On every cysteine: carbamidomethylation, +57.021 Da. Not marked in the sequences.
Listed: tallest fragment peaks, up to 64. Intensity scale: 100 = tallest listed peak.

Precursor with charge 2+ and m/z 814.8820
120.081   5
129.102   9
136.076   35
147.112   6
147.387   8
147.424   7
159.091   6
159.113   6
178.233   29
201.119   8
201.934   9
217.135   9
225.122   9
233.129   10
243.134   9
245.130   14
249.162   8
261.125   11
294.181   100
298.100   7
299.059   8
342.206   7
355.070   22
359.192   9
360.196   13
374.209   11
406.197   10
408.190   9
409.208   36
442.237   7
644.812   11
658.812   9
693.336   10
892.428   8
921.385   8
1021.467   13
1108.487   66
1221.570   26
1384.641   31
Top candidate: FPYLSEAESYGHTK 99%
Modifications: none
Precursor error: -1.5 ppm
Matched intensity: 40%
Backbone bonds with an ion: 7 of 13
From protein: Uncharacterized protein LOC113503055 (LOC113503055, A0A7E5WIW9)
Location: 53-66
Neutral mass: 1627.749 Da
Explained peaks:
120.081   5 = imm F
129.102   9 = y1-H2O
136.076   35 = imm Y
147.112   6 = y1
147.387   8 = none
147.424   7 = none
159.091   6 = none
159.113   6 = none
178.233   29 = none
201.119   8 = none
201.934   9 = none
217.135   9 = a2
225.122   9 = none
233.129   10 = none
243.134   9 = none
245.130   14 = b2
249.162   8 = none
261.125   11 = none
294.181   100 = none
298.100   7 = none
299.059   8 = none
342.206   7 = none
355.070   22 = none
359.192   9 = none
360.196   13 = none
374.209   11 = int. PYL
406.197   10 = none
408.190   9 = b3
409.208   36 = none
442.237   7 = y4
644.812   11 = none
658.812   9 = none
693.336   10 = none
892.428   8 = y8
921.385   8 = none
1021.467   13 = y9
1108.487   66 = y10
1221.570   26 = y11
1384.641   31 = y12

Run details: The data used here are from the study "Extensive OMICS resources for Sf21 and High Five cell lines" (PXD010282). Organisms in this study: Spodoptera frugiperda and Trichoplusia ni. The sample: strain: High Five; material: cells; extract: tryptic peptides, high pH reversed-phase prefractionated; method: MaxQuant Andromeda peak list, HCD FTMS. The digestion used trypsin. Processing: isotope clusters collapsed and converted to charge 1; other peaks left as measured.